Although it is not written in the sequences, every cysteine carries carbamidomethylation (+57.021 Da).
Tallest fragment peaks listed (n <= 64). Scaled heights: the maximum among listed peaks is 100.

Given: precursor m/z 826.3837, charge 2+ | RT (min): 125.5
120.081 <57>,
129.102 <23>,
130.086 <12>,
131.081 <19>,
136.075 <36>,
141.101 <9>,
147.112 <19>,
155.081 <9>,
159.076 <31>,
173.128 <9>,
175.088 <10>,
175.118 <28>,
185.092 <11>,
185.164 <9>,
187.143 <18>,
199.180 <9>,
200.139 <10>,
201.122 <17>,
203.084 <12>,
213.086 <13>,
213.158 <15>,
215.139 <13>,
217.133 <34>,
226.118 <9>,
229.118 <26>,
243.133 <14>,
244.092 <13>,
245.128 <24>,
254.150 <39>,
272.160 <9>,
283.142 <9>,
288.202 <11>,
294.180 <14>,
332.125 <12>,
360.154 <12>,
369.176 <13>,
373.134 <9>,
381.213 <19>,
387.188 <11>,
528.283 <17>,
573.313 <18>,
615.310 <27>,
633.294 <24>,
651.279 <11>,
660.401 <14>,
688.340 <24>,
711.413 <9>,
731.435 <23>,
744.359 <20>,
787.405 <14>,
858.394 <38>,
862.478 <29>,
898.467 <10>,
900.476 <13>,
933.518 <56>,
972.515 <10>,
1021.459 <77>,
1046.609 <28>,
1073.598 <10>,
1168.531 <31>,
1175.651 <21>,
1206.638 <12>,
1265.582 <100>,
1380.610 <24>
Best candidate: GTIDPFYNESFSFK, probability 99%
Formula: C78H106N16O24 | Calculated mass: 1650.7566 Da | Share of listed intensity explained: 64% | Backbone bonds with an ion: 12 of 13 | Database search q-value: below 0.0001 | Taxon: Mus musculus | Neutral mass: 1650.753 Da | Stretches of unproven order: G1-T2
Interpreted peaks:
1265.582  y10
1021.459  y8
120.081  immonium F
254.150  b3-H2O
858.394  y7
136.075  immonium Y
217.133  int(PF-CO)
159.076  b2
1168.531  y9
615.310  y5
229.118  int(ID)
245.128  int(PF)
633.294  y10^2
1380.610  y11
129.102  y1-H2O
744.359  y6
131.081  a2
147.112  y1
381.213  y3
187.143  int(TI-CO)
528.283  y4
201.122  int(ID-CO)
294.180  y2
369.176  b4-H2O
244.092  int(NE)
215.139  int(TI)
213.086  int(DP)
130.086  y1-NH3
360.154  int(DPF)
387.188  b4
651.279  int(PFYNE)
185.092  int(DP-CO)
272.160  b3
Probably co-isolated: FSNEEIAMATVTALR, 2+, precursor 826.92. Ions: y1 175.118, y2 288.202, y6 660.401, y7 731.435, y8 862.478, y9 933.518

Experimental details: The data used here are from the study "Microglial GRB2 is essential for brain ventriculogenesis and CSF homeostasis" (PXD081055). Taxonomy: Mus musculus. Sample details: material: whole brain; genotype: wild type (Grb2 fl/fl control). Digested with trypsin. Instrument and fragmentation method: Q Exactive Plus, HCD.